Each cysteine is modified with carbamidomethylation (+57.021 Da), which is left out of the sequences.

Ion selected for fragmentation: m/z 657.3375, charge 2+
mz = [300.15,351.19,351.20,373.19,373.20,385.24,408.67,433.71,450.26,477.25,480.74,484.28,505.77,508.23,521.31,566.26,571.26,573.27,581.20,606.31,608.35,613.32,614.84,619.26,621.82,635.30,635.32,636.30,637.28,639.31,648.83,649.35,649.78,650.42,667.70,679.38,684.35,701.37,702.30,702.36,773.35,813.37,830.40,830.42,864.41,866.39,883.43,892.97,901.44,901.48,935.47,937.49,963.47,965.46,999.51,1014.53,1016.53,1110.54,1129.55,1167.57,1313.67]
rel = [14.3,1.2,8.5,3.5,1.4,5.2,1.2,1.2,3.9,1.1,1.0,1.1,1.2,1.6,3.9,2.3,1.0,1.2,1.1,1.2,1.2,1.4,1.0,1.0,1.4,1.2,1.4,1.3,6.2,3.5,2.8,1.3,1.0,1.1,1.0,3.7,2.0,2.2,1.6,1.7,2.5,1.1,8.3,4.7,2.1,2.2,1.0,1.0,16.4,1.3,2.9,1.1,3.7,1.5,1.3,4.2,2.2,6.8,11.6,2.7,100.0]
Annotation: [(300.15, "b3"), (351.20, "y3"), (450.26, "y4"), (484.28, "b5"), (521.31, "y5"), (608.35, "y6"), (621.82, "y12(2+)"), (635.30, "b6"), (648.83, "precursor-NH3(2+)"), (679.38, "y7"), (813.37, "y8-NH3"), (830.40, "y8"), (864.41, "b9"), (883.43, "y9-H2O"), (901.44, "y9"), (963.47, "b10"), (1014.53, "y10"), (1110.54, "b11"), (1129.55, "y11"), (1167.57, "b12"), (1313.67, "precursor")]
Call: ALDIAEASAVFGK with a sodium ion in place of a proton (+21.982 Da); the site is not settled
Confidence: probable
Close rivals: none found
From protein: Malate dehydrogenase (mdh, B8GVT2); Protein positions: 44-56; Organism: Caulobacter vibrioides; Precursor neutral mass: 1312.660 Da

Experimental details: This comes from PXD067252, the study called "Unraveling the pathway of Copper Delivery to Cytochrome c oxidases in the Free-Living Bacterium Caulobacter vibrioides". The sample was obtained from Caulobacter vibrioides NA1000. The enzyme used for digestion was trypsin. Instrument: timsTOF Pro.